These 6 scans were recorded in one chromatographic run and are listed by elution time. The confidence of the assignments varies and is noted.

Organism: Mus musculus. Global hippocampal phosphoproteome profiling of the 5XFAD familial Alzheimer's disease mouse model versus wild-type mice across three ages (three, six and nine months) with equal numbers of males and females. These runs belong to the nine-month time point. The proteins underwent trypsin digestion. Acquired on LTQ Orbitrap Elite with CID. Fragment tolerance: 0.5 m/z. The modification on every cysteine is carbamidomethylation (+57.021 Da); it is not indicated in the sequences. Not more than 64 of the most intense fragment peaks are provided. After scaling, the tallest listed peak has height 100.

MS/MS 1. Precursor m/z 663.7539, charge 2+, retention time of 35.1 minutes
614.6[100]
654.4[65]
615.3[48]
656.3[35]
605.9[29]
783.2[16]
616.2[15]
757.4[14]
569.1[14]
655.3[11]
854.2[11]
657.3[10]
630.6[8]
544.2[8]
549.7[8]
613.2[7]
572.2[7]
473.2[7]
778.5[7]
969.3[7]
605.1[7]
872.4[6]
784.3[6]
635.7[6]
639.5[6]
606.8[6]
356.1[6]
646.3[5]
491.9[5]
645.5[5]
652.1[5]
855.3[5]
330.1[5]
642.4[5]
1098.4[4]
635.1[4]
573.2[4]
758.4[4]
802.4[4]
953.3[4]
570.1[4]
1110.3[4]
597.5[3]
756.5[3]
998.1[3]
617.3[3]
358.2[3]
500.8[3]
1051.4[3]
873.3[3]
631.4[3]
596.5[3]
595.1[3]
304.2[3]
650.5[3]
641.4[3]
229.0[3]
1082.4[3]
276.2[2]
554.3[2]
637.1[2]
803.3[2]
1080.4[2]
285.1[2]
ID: LDEDAS[Phospho]PNEEK
Probability correct: 0.90
Mods: phosphorylation on S6
Precursor mass error: -6.9 ppm
Protein match: Kinesin light chain (Klc2, Q91YS4)
Protein positions: 146-156
Organism: Mus musculus
Peak labels: y2 at 276.2 | a3 at 330.1 | b3 at 358.2 | b4 at 473.2 | b5 at 544.2 | y9^2 at 549.7 | b6-98 at 613.2 | p-98^2 at 614.6 | y5 at 616.2 | y5 isotope at 617.3 | p-18^2 at 654.4 | y6 at 783.2 | y6 isotope at 784.3 | y7 at 854.2 | y7 isotope at 855.3 | b9-98 at 953.3 | y8 at 969.3 | b9 at 1051.4 | y9-18 at 1080.4 | b10-98 at 1082.4 | y9 at 1098.4

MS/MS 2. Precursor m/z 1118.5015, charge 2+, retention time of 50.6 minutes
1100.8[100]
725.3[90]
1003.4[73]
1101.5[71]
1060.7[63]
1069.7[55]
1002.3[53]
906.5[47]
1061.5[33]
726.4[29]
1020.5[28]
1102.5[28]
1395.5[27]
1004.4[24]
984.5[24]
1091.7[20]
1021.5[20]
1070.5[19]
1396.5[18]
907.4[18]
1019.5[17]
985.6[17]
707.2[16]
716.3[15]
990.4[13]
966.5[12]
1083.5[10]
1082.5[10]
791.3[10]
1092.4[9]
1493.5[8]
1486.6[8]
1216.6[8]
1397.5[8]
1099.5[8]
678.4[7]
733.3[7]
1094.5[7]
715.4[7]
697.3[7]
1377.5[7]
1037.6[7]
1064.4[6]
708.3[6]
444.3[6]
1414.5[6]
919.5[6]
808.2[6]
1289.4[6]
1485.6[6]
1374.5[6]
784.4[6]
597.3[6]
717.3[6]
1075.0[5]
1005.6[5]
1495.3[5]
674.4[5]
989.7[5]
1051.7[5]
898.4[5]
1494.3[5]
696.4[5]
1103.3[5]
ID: EKS[Phospho]PPDQSAVPNT[Phospho]PPSTPVK
Probability correct: 0.75
Next best: EKS[Phospho]PPDQS[Phospho]AVPNTPPSTPVK [0.10]; none of these [0.15]
Protein match: Alpha-adducin (Add1, Q9QYC0)
Protein positions: 598-617
Organism: Mus musculus
Peak labels for the leading candidate: y4 at 444.3 | b6-18 at 716.3 | y7 at 725.3 | y7 isotope at 726.4 | b17-98^2 at 898.4 | y8 at 906.5 | y8 isotope at 907.4 | y18^2 at 990.4 | b9-18 at 1002.3 | b9-17 at 1003.4 | b9-17 isotope at 1004.4 | y10-98 at 1019.5 | y9 or b9 at 1020.5 | p-98^2 at 1069.7 | y10-18 at 1099.5 | b10-18 at 1101.5 | y14-17 at 1485.6 | b13-18 at 1493.5 | b13-18 isotope at 1494.3

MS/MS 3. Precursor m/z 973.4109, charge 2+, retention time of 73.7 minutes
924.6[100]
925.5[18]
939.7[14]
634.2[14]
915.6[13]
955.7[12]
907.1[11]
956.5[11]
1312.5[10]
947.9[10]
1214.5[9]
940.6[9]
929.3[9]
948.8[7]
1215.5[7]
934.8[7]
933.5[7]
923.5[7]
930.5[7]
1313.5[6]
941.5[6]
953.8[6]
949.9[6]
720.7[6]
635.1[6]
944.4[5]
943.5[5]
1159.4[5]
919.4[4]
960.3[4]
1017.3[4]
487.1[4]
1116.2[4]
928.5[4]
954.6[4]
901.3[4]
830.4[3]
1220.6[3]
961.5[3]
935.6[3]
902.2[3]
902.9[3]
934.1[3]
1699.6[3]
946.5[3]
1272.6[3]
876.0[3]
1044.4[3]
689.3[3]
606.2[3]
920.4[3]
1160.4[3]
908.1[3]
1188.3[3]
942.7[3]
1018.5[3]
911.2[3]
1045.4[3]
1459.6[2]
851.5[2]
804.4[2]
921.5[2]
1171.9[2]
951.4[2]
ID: GHYEFPVVDDLS[Phospho]SGDTK
Probability correct: 0.45
Next best: GHYEFPVVDDLSS[Phospho]GDTK [0.40]; GHYEFPVVDDLSSGDT[Phospho]K [0.10]
Peak labels for the leading candidate: b4 at 487.1 | a5 at 606.2 | b5 at 634.2 | b5 isotope at 635.1 | y7-98 at 689.3 | y8-98 at 804.4 | b7 at 830.4 | b16-98^2 at 851.5 | y9-98 at 919.4 | y9-98 isotope at 920.4 | p-98^2 at 924.6 | b8 at 929.3 | b8 isotope at 930.5 | y9 at 1017.3 | b9 at 1044.4 | b9 isotope at 1045.4 | b10 at 1159.4 | b10 isotope at 1160.4 | y12-98 at 1214.5 | b11 at 1272.6 | y12 at 1312.5 | y12 isotope at 1313.5 | y13 at 1459.6

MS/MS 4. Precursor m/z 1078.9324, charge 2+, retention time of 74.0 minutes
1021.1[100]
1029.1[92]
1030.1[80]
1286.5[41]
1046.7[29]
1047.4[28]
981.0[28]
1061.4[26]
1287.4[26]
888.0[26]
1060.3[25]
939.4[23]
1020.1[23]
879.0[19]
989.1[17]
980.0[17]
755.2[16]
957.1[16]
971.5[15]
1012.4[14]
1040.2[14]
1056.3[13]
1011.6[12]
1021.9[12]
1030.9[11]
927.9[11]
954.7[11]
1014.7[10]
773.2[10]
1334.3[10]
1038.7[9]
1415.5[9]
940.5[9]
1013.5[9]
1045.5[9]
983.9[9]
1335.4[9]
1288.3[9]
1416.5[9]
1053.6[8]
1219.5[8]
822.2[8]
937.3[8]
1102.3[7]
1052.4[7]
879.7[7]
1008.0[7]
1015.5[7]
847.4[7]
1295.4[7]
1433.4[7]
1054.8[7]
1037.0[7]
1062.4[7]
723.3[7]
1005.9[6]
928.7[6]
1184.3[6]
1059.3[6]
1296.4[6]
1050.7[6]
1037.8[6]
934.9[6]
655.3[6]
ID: GASS[Phospho]PDM[Oxidation]EPSYGGGLFDM[Oxidation]VK
Probability correct: 0.85
Next best: GAS[Phospho]SPDM[Oxidation]EPSYGGGLFDM[Oxidation]VK [0.05]
Mods: phosphorylation on S4, oxidation on M7 and oxidation on M18
Precursor mass error: +1.1 ppm
Protein match: Auxilin (Dnajc6, Q80TZ3)
Protein positions: 33-52
Organism: Mus musculus
Peak labels for the leading candidate: y5 at 655.3 | b8-98 at 773.2 | y16^2 at 888.0 | y9 at 939.4 | y9 isotope at 940.5 | y17^2 at 971.5 | y19^2 at 1050.7 | y12 at 1286.5 | y12 isotope at 1287.4 | y13 at 1415.5 | y13 isotope at 1416.5

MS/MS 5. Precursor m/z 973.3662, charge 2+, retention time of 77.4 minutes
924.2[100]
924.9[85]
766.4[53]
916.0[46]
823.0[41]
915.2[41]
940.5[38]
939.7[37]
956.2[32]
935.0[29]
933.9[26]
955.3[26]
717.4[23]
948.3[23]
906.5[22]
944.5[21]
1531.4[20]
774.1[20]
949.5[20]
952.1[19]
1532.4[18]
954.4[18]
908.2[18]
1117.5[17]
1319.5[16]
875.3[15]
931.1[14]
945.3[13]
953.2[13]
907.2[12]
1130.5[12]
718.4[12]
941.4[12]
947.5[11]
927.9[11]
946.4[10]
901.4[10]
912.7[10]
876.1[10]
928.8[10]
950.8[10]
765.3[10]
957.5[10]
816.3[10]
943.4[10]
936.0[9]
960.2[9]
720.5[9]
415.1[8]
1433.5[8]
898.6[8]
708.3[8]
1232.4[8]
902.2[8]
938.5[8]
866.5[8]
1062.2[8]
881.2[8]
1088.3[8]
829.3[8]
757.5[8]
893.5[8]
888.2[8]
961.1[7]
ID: WDLPDSDWDNDS[Phospho]SSAR
Probability correct: 0.40
Next best: WDLPDSDWDNDSS[Phospho]SAR [0.35]; WDLPDSDWDNDSSS[Phospho]AR [0.25]
Protein match: Spectrin beta chain (Sptbn2, Q68FG2)
Protein positions: 26-41
Organism: Mus musculus
Peak labels for the leading candidate: b3 at 415.1 | y13-18^2 at 757.5 | y13^2 at 766.4 | y14-98^2 at 774.1 | y7 at 816.3 | y14^2 at 823.0 | b7 at 829.3 | p-98^2 at 924.2 | y9 at 1117.5 | b9 at 1130.5 | y10 at 1232.4 | y11 at 1319.5 | y13-98 at 1433.5 | y13 at 1531.4 | y13 isotope at 1532.4

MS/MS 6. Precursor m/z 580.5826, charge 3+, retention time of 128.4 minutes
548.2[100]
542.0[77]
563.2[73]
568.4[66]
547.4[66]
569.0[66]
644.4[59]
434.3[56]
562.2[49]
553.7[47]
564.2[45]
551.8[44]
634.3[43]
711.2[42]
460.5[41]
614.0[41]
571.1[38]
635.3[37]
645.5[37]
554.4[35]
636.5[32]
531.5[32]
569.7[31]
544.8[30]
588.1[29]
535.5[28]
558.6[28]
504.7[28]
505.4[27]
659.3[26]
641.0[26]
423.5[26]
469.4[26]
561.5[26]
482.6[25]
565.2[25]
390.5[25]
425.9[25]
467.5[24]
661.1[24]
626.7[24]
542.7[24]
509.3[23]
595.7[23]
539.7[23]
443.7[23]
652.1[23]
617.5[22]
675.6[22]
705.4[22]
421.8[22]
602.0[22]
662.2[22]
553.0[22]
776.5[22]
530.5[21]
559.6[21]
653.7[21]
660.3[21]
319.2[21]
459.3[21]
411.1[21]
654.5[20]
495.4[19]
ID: S[Phospho]RTAS[Phospho]LTSAASIDGSR
Probability correct: 0.15
Next best: SRTAS[Phospho]LTS[Phospho]AASIDGSR [0.15]; S[Phospho]RTASLTS[Phospho]AASIDGSR [0.15]; S[Phospho]RT[Phospho]ASLTSAASIDGSR [0.10]; none of these [0.45]
Peak labels for the leading candidate: y3 at 319.2 | y4 at 434.3 | b9-98^2 at 469.4 | y11^2 at 539.7 | y5 at 547.4 | p-98^3 at 548.2 | b10^2 at 553.7 | y6 at 634.3 | b12^2 at 653.7 | y7 at 705.4 | y8 or b6 at 776.5